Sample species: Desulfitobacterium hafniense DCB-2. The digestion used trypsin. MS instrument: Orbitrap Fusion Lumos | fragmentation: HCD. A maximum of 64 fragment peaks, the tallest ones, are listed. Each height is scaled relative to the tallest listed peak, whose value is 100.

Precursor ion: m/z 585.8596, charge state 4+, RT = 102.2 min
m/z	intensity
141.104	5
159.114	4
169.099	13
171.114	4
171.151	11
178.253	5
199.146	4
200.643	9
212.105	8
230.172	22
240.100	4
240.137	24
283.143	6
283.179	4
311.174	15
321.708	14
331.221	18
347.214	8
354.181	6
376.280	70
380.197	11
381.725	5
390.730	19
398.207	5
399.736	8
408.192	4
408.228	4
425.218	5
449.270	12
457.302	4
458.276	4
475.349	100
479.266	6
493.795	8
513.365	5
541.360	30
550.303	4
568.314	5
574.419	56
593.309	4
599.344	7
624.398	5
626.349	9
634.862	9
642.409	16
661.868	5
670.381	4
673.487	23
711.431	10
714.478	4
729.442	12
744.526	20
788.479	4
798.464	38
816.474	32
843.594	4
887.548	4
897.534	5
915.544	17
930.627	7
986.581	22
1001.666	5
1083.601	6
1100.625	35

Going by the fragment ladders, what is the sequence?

From precursor m/z 585.8596 and charge 4+, the neutral mass comes to 2339.409 Da.

From a start of water plus a proton (19.018), the y ions read from the C-terminal end:
y1 376.280: +357.262 = K(+229.16)
y2 475.349: +99.069 = V
y3 574.419: +99.070 = V
y4 673.487: +99.068 = V
y5 744.526: +71.039 = A
y6 843.594: +99.068 = V
y7 930.627: +87.033 = S
y8 1001.666: +71.039 = A
Last y ion to whole peptide (MH+): 1338.75 = a gap that this step does not resolve

b ladder (N-terminus first), start = proton (1.007):
b1 331.221: +330.214 = T with the terminal +229.16
b3 541.360: +210.139 = a gap that may be L/I + P (this step gives no order)
b4 642.409: +101.049 = T
b5 729.442: +87.033 = S
b6 816.474: +87.032 = S
b7 915.544: +99.070 = V
b8 986.581: +71.037 = A
b9 1100.625: +114.044 = N

Joining the ladders at b 1100.625 and y 1001.666: 239.13 = a gap that this step does not resolve

The steps fix [TMT6plex]-T<gap 210.139>TSSVAN<gap 239.13>ASVAVVVK[TMT6plex], where a mass stands for residues that they leave open.

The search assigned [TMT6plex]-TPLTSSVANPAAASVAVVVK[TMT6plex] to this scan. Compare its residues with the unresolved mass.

The gap of 210.139 is PL, calculated 210.137.
The gap of 239.13 is PAA, calculated 239.127.
The whole peptide comes to 2339.383 Da, against 2339.409 measured.

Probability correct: 0.99
Ions assigned:
376.280,y1
475.349,y2
574.419,y3
673.487,y4
744.526,y5
843.594,y6
930.627,y7
1001.666,y8
331.221,b1
541.360,b3
642.409,b4
729.442,b5
816.474,b6
915.544,b7
986.581,b8
1100.625,b9
457.302,y7-NH3++
624.398,b4-H2O
711.431,b5-H2O
798.464,b6-H2O
897.534,b7-H2O
1083.601,b9-NH3
513.365,a3
788.479,a6
887.548,a7
141.104,int(PA-CO)
169.099,int(PA)
171.114,int(VA)
171.151,int(VV-CO)
199.146,int(VV)
212.105,int(NP)
240.137,int(PAA)
283.143,int(ANP)
311.174,int(PAAA)
354.181,int(ANPA)
398.207,int(PAAAS)
230.172,cleaved tag